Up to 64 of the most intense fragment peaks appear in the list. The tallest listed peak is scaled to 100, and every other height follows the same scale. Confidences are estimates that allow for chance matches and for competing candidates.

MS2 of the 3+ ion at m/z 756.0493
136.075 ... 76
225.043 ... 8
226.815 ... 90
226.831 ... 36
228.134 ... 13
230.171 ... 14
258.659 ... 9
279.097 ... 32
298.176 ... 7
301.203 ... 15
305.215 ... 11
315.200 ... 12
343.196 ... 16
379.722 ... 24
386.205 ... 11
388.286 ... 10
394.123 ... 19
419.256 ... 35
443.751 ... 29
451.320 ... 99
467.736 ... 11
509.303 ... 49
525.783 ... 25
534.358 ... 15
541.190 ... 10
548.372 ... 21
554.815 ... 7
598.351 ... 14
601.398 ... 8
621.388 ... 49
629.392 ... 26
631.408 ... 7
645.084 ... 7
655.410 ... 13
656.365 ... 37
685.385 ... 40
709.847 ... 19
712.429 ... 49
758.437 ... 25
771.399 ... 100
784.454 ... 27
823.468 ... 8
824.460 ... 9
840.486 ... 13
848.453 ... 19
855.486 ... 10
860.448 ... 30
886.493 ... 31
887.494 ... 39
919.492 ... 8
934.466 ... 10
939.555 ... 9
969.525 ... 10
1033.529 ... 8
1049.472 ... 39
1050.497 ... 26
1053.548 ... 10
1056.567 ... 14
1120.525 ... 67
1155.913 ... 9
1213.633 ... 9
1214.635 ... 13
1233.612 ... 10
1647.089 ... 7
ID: (tmtpro)-GFFDYDALNAYSM(ox)K(tmtpro) (confident, 99%)
Mods: a TMTpro tag on the N-terminus, oxidation on M13 and a TMTpro tag on K14; Calculated mass: 2265.1273 Da; Cleavages seen: 11 of 13; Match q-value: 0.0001; Observed mass: 2265.126 Da; Order taken from the database: G1-F2, D6-A7
Peak identities:
  451.320 y1
  598.351 y2
  685.385 y3
  343.196 y3++
  848.453 y4
  919.492 y5
  1033.529 y6
  509.303 b2
  656.365 b3
  771.399 b4
  934.466 b5
  1120.525 b7
  1233.612 b8
  534.358 y2-CH4SO
  621.388 y3-CH4SO
  784.454 y4-CH4SO
  855.486 y5-CH4SO
  969.525 y6-CH4SO
  394.123 int(DYD)
  541.190 int(FDYD)
  136.075 immonium Y
  305.215 whole tag
Likely also present: (tmtpro)-NPLEQYYLVQGGFK(tmtpro), 3+, precursor 755.42. Ions: b3 629.392, y3 655.410, y4 712.429, b4 758.437, y5 840.486, b5 886.493, y6 939.555

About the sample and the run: The peptides result from digestion with trypsin. MS used: Orbitrap Fusion Lumos.